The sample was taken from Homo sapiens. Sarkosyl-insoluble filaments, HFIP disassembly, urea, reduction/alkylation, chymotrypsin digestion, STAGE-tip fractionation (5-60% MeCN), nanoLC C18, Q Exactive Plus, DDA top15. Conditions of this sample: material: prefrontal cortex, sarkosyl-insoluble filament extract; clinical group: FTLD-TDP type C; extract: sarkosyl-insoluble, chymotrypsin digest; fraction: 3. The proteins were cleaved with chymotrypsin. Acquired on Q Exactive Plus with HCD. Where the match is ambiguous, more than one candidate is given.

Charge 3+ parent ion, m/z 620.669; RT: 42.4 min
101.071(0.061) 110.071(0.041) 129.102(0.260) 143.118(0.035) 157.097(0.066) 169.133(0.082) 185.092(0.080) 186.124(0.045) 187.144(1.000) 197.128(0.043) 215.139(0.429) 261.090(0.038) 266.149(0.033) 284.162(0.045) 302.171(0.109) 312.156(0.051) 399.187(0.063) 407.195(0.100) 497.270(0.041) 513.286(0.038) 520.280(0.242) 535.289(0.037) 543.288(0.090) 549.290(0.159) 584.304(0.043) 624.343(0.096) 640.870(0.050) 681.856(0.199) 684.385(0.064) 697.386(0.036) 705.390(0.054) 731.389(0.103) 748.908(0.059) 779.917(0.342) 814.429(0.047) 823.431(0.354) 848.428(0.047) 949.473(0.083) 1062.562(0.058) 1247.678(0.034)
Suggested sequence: TLSPVDGKITGANAKKEM (99%)
Mods: none; Molecular formula: C79H138N22O27S; Monoisotopic mass: 1858.9822 Da; Share of listed intensity explained: 81%; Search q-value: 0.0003; Source protein: EH domain-containing protein 3 (EHD3, Q9NZN3); Residues: 454-471; Protein's organism: Homo sapiens; Precursor neutral mass: 1858.985 Da; Cleavage: one end was not made by the enzyme; Residues whose order the peaks leave open: T1-L2, G7-K8, G11-A14, K16-M18
Labelled peaks:
407.195  y3
535.289  y4
848.428  y8
949.473  y9
1062.562  y10
1247.678  y12
624.343  y12^2
681.856  y13^2
731.389  y14^2
779.917  y15^2
520.280  y15^3
823.431  y16^2
549.290  y16^3
215.139  b2
302.171  b3
261.090  y2-H2O
814.429  y16-H2O^2
197.128  b2-H2O
284.162  b3-H2O
187.144  a2
157.097  int. SP-CO
185.092  int. SP
186.124  int. GK
312.156  int. PVD
399.187  int. SPVD
497.270  int. PVDGK